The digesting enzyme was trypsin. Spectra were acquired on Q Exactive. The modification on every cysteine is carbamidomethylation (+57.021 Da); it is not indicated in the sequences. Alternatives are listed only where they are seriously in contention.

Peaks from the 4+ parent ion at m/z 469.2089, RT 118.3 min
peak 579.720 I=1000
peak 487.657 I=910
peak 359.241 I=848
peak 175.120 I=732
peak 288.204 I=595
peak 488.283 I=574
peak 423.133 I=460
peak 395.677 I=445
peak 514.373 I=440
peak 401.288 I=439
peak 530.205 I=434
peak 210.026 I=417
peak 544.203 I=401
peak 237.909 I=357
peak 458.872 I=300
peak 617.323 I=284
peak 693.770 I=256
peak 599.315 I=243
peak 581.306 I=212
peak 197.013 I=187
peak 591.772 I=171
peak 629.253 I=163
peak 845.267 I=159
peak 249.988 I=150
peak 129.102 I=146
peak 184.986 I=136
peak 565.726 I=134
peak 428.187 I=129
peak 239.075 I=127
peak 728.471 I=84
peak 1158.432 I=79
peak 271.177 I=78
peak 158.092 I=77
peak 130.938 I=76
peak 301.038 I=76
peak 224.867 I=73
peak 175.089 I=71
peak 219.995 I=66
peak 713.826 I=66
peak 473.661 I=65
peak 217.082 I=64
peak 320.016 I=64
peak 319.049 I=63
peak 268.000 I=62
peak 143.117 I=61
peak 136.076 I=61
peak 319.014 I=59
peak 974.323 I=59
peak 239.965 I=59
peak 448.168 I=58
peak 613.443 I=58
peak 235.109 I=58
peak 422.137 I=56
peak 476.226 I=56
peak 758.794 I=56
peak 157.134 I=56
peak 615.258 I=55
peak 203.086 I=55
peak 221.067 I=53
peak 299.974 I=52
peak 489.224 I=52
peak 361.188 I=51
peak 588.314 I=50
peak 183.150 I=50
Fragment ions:
175.12,y1 +R
288.20,y2 +I
359.24,y3 +A
488.28,y4 +E
617.32,y5 +E
591.77,y10(2+)
713.83,y12(2+) +PF
203.09,b2 +MA
448.17,b4 +MN
845.27,b7 +PFD[Cation:Ca]
1158.43,b10 +EIA
158.09,y1-17
271.18,y2-17
599.32,y5-18
175.09,a2
Match: MAMNPFDEIAVEEAIR plus a calcium ion in place of two protons (+37.947 Da), site not determined (confidence 0.90)
Neutral mass: 1872.806 Da